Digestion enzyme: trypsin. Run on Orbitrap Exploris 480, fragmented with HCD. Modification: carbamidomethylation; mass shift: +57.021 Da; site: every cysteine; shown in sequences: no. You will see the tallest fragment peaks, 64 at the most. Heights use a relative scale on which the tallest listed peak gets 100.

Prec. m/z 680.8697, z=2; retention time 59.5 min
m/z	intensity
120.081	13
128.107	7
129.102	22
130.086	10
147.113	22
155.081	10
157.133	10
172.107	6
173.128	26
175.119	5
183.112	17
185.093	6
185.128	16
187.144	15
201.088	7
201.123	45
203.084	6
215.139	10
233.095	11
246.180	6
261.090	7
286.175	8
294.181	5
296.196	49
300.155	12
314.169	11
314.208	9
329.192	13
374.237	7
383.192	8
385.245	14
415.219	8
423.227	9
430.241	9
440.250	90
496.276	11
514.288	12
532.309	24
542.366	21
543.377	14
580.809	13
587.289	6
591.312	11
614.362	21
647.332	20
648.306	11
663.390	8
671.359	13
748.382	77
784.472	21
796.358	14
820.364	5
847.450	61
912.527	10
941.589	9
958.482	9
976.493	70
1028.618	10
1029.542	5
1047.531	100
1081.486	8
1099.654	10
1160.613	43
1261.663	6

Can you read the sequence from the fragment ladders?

Precursor m/z = 680.8697, charge = 2+, neutral mass = 1359.725 Da.

y ions in order from the C-terminus, measured from water plus a proton (19.018):
y1 147.113: +128.095 = K
y2 246.180: +99.067 = V
y(n) 374.237: +128.057 = a mass that would fit Q, or A + G
y(n) 532.309: +158.072 = a mass that would fit A + S, or G + T
y(n) 647.332: +115.023 = D
y(n) 748.382: +101.050 = T
y(n) 847.450: +99.068 = V
y(n) 976.493: +129.043 = E
y(n) 1047.531: +71.038 = A
y(n) 1160.613: +113.082 = L/I
y(n) 1261.663: +101.050 = T
Difference between MH+ and the last y ion: 99.07 = V

The b ladder begins at 1.007 (a proton) and is read from the N-terminus:
b2 201.123: +200.116 = a mass that would fit L/I + S, or T + V
b3 314.208: +113.085 = L/I
b4 385.245: +71.037 = A
b5 514.288: +129.043 = E

Putting the steps together: VTLAEVTD[gap 158.072][gap 128.057]VK. This is not a full sequence. Each L may be isoleucine.

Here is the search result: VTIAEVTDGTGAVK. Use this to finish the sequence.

GT weighs 158.069, for the gap of 158.072.
GA weighs 128.059, for the gap of 128.057.
Calculated mass 1359.725 Da; observed 1359.725 Da.

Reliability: 0.99
Peak identities: y1-H2O at 129.102, y1-NH3 at 130.086, y1 at 147.113, int. IA-CO at 157.133, a2 at 173.128, b2-H2O at 183.112, int. IA at 185.128, int. TI-CO at 187.144, int. AE at 201.088, b2 at 201.123, int. TI at 215.139, y2 at 246.180, int. TIA at 286.175, b3-H2O at 296.196, int. AEV at 300.155, int. IAE at 314.169, b3 at 314.208, y4 at 374.237, b4 at 385.245, y9-H2O++ at 415.219, b5-H2O at 496.276, b5 at 514.288, y6 at 532.309, y12++ at 580.809, y7 at 647.332, y8 at 748.382, y9 at 847.450, y10-H2O at 958.482, y10 at 976.493, y11 at 1047.531, y12 at 1160.613, y13 at 1261.663
Likely also present: FSSEQGIALTPGR [z=2] - y1 at 175.119, y3 at 329.192, y4 at 430.241, y6 at 614.362, y8 at 784.472, y9 at 912.527